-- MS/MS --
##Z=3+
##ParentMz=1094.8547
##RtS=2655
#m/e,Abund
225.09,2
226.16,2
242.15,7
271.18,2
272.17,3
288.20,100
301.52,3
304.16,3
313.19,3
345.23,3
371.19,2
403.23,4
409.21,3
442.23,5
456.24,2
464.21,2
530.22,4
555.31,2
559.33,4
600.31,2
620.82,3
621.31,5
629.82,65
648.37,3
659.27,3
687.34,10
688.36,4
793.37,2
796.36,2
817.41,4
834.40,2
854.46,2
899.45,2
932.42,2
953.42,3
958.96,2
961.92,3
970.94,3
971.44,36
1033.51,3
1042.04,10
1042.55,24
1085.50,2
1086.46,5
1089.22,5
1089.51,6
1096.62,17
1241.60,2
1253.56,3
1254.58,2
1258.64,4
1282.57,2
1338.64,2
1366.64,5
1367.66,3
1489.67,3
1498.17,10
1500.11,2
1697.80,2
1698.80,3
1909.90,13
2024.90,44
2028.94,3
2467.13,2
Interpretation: AAVAELQEQGYALPAYPDDPKTDEERDIR, carrying a sodium ion in place of a proton (+21.982 Da) at an undetermined site (highly likely)
Observed mass: 3281.542 Da
Ions assigned: 226.16 internal-PK, 242.15 b3+, 271.18 y2-NH3+, 288.20 y2+, 313.19 b4+, 371.19 internal-ELQ, 403.23 y3+, 409.21 y6++, 442.23 b5+, 530.22 internal-DEER, 555.31 b6+, 559.33 y4+, 620.82 y10-H2O++, 621.31 y10-NH3++, 629.82 y10++, 659.27 internal-PAYPDD, 687.34 y11++, 688.36 y5+, 793.37 y13++, 817.41 y6+, 834.40 b8+, 932.42 y7+, 958.96 y16++, 1241.60 y10-NH3+, 1253.56 b12+, 1258.64 y10+, 1366.64 b13+, 1489.67 b27-NH3++, 1498.17 b27++, 1697.80 b16+, 1698.80 b16+ isotope, 1909.90 b18+, 2024.90 b19+

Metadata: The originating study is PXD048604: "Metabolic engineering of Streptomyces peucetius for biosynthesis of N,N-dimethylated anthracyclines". Sample origin: Streptomyces peucetius subsp. caesius. The sample was digested using trypsin. Precursors were fragmented using HCD; instrument: Q Exactive HF.